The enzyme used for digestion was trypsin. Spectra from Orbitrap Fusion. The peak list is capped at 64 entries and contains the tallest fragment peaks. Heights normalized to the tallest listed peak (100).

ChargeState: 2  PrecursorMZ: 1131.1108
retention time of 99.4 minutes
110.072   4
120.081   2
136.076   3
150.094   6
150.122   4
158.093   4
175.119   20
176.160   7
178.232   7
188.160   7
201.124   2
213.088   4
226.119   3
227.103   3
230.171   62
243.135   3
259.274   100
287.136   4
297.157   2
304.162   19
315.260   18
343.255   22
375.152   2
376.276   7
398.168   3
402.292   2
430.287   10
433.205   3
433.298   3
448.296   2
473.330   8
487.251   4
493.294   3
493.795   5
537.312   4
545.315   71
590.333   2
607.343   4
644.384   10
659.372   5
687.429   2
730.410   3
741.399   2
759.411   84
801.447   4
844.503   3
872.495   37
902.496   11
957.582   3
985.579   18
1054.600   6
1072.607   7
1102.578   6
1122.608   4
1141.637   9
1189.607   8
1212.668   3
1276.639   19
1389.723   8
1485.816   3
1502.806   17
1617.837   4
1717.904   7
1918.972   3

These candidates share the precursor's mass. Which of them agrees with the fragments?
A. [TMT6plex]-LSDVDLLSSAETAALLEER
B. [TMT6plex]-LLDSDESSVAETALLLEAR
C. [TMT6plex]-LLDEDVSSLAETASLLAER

Answer: A ([TMT6plex]-LSDVDLLSSAETAALLEER). How many b and y ions match? 22 for A, 3 for B and 5 for C.

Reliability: very high
Fragment annotation: y1-17 158.093, y1 175.119, int LS 201.124, intact tag 230.171, int LE 243.135, y2-17 287.136, y2 304.162, a1 315.260, b1 343.255, int SSAE 375.152, a2 402.292, b2 430.287, y3 433.205, b3 545.315, b4 644.384, y5 659.372, y6 730.410, b5-18 741.399, b5 759.411, y7 801.447, a6 844.503, b6 872.495, y8 902.496, a7 957.582, b7 985.579, b8-18 1054.600, b8 1072.607, y10 1102.578, b9-18 1141.637, y11 1189.607, b10-18 1212.668, y12 1276.639, y13 1389.723, y14 1502.806, y15 1617.837, y18 1918.972